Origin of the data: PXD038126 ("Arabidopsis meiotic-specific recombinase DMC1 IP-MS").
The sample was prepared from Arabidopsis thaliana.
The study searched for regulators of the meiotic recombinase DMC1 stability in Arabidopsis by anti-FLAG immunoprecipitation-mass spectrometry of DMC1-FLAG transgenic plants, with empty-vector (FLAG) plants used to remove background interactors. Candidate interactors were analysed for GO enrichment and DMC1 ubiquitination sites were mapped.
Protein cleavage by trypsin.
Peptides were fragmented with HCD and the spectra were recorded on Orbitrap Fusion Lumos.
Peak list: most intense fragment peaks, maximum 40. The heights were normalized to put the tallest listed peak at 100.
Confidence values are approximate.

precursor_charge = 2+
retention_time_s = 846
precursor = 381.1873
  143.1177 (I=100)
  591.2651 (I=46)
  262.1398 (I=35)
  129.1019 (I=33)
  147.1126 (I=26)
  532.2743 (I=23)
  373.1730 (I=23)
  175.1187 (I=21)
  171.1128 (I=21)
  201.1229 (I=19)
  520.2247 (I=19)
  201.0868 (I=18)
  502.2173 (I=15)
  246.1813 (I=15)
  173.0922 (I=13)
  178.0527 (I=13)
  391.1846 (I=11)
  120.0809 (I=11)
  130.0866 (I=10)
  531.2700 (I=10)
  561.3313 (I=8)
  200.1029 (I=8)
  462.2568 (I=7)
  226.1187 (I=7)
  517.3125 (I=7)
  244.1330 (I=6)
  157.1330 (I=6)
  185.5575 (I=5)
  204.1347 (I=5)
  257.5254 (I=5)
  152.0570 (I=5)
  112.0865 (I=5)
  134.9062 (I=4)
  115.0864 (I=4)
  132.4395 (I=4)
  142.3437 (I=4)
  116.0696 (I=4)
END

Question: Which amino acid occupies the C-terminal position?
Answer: Lysine, written K.

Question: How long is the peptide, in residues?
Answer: Length: 7 residues.

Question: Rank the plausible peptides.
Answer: GLAEEDK (prob. 0.98)

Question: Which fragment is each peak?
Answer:
a_2	143.1177
y_5	591.2651
y_2	262.1398
y_1-H2O	129.1019
y_1	147.1126
y_3-H2O	373.1730
b_2	171.1128
y_4	520.2247
internal AE	201.0868
y_4-H2O	502.2173
internal AE-CO	173.0922
y_3	391.1846
y_1-NH3	130.0866

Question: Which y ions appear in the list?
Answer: y1, y2, y3, y4 and y5.

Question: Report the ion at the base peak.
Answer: The ion observed at m/z 143.1177 is a_2. It represents the first 2 residues (GL), charge 1+, minus CO.

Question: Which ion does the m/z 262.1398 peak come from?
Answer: Peak at m/z 262.1398, assigned y_2: the last 2 residues (DK), charge 1+.